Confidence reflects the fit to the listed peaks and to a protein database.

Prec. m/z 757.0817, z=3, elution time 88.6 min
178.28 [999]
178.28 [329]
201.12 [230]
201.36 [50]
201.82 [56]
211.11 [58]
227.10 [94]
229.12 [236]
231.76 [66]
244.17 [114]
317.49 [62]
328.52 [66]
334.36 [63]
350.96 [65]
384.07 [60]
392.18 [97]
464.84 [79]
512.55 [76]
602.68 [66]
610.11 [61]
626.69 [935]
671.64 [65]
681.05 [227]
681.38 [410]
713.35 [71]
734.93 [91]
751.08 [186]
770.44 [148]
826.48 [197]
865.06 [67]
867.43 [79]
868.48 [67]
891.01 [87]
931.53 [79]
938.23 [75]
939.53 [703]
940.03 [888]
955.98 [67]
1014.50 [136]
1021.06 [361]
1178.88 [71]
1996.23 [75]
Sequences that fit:
1. EVYPELAEQLELAIKGELPK, probability 90%
PTMs: none
Elemental formula: C104H169N23O33
Protein match: Transketolase (tkt, P45694)
Taxon: Bacillus subtilis
Precursor neutral mass: 2268.223 Da
Order not fixed by the main ion series: E1-V2, L6-L18, P19-K20
Peak labels: a2 = 201.12 | b2-18 = 211.11 | b2 = 229.12 | y2 = 244.17 | b3 = 392.18 | y17(3+) = 626.69 | y18(3+) = 681.05 | y18(3+) isotope = 681.38 | b6-18 = 713.35 | parent-18(3+) = 751.08 | y15(2+) = 826.48 | y16(2+) = 891.01 | y17(2+) = 939.53 | y17(2+) isotope = 940.03 | y18(2+) = 1021.06

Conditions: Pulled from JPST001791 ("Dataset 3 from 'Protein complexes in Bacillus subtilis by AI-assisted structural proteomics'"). Sample species: Bacillus subtilis subsp. subtilis str. 168. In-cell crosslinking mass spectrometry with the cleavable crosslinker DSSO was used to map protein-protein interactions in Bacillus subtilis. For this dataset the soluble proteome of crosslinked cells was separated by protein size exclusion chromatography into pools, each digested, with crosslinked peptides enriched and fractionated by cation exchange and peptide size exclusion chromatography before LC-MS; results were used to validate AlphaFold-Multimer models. Cells crosslinked in suspension with DSSO, lysed; soluble proteome fractionated by protein SEC into pools; tryptic digestion; crosslinked peptides enriched by SCX and separated by peptide SEC; Orbitrap Fusion Lumos or Q Exactive HF LC-MS/MS. Proteolysis was carried out with trypsin. The measurements were made on Orbitrap Fusion Lumos.